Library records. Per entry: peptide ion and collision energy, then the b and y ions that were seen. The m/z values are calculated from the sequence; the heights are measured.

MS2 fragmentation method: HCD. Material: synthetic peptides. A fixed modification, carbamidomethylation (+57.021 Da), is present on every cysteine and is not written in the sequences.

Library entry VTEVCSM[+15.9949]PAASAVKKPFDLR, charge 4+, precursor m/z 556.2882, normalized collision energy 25
201.123;23 "b2"
288.203;19 "y2"
324.179;1 "y5 2+"
330.166;7 "b3"
429.234;5 "b4"
467.273;20 "y13 3+"
501.808;1 "y8 2+"
516.285;5 "y14 3+"
537.327;2 "y9 2+"
545.296;5 "y15 3+"
550.298;10 "y4"
580.843;12 "y10 2+"
589.265;5 "b5"
598.639;25 "y16 3+"
616.362;25 "y11 2+"
631.662;17 "y17 3+"
647.351;8 "y5"
651.880;8 "y12 2+"
674.676;14 "y18 3+"
676.297;5 "b6"
700.406;100 "y13 2+"
708.359;12 "y19 3+"
773.924;6 "y14 2+"
775.446;1 "y6"
817.440;16 "y15 2+"
823.332;7 "b7"
897.456;12 "y16 2+"
946.990;3 "y17 2+"

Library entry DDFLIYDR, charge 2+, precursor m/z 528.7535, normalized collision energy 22
175.119;4 "y1"
231.061;19 "b2"
290.146;6 "y2"
378.130;65 "b3"
413.727;16 "y6 2+"
453.209;68 "y3"
491.214;37 "b4"
566.293;100 "y4"
604.298;10 "b5"
679.377;51 "y5"
826.446;17 "y6"

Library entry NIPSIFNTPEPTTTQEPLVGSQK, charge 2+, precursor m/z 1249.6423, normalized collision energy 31
147.113;3 "y1"
228.134;23 "b2"
275.171;4 "y2"
325.187;4 "b3"
362.203;10 "y3"
412.219;6 "b4"
419.225;54 "y4"
518.293;22 "y5"
525.303;4 "b5"
631.377;2 "y6"
672.372;10 "b6"
693.367;7 "y13 2+"
728.430;100 "y7"
806.415;10 "y15 2+"
856.939;5 "y16 2+"
857.473;21 "y8"
887.462;15 "b8"
985.531;10 "y9"
1086.579;14 "y10"
1136.079;15 "y21 2+"
1187.627;12 "y11"
1288.674;3 "y12"
1385.727;54 "y13"
1514.770;3 "y14"
1611.822;81 "y15"
1712.870;10 "y16"
1826.913;8 "y17"
1973.981;4 "y18"